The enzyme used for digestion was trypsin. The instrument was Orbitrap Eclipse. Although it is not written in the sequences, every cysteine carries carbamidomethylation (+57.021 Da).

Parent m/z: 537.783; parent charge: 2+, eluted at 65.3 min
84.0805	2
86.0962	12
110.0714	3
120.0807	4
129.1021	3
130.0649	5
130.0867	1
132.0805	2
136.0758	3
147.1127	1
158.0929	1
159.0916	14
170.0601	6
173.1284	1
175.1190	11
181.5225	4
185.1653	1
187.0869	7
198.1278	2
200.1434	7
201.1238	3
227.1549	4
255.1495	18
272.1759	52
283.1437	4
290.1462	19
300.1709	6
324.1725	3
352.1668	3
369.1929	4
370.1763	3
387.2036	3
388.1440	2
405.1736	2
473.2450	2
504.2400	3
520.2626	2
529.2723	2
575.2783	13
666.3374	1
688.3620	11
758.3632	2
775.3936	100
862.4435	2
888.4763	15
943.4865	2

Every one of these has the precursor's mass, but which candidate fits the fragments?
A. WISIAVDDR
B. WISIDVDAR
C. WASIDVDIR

A, peptide WISIAVDDR. Matched fragment ions of the b and y series: 10 for A, 7 for B and 2 for C.

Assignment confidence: confident
Identified fragments: immonium L/I (86.0962), y1-NH3 (158.0929), immonium W (159.0916), IS-CO internal (173.1284), y1 (175.1190), IS internal (201.1238), a2 (272.1759), y2 (290.1462), b2 (300.1709), b3-H2O (369.1929), b3 (387.2036), y3-NH3 (388.1440), y3 (405.1736), y4 (504.2400), prec-NH3(2+) (529.2723), y5 (575.2783), y6 (688.3620), y7-NH3 (758.3632), y7 (775.3936), y8 (888.4763)